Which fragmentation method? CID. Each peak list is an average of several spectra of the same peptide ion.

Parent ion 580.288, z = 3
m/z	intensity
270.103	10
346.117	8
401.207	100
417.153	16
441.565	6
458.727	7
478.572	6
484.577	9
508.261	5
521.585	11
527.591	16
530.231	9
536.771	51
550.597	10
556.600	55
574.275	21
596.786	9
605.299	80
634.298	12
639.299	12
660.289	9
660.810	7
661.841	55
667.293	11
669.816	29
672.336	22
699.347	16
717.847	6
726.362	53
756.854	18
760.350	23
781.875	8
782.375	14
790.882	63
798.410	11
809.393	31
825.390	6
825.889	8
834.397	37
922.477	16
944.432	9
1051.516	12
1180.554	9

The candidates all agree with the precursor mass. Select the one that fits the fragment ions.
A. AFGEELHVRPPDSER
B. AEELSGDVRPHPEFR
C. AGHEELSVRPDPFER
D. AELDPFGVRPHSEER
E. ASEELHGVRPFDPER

Choice E, ASEELHGVRPFDPER.

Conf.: 0.99
Explained peaks: y3 at 401.21; y10²⁺ at 605.30; y13²⁺ at 790.88; y14³⁺ at 556.60; y11²⁺ at 661.84; y12²⁺ at 726.36; y9²⁺ at 536.77; y14²⁺ at 834.40; b12²⁺ at 669.82; y6 at 760.35; precursor-H2O³⁺ at 574.28; y13³⁺ at 527.59; b4 at 417.15; y13-NH3²⁺ at 782.38; a6 at 639.30; b6 at 667.29; b3-H2O at 270.10; y10-NH3²⁺ at 596.79; y12³⁺ at 484.58; SEE internal at 346.12; y13-H2O²⁺ at 781.88; y14-NH3²⁺ at 825.89; b12-H2O²⁺ at 660.81; y7²⁺ at 458.73; y14-H2O²⁺ at 825.39; y12-NH3²⁺ at 717.85; y8²⁺ at 508.26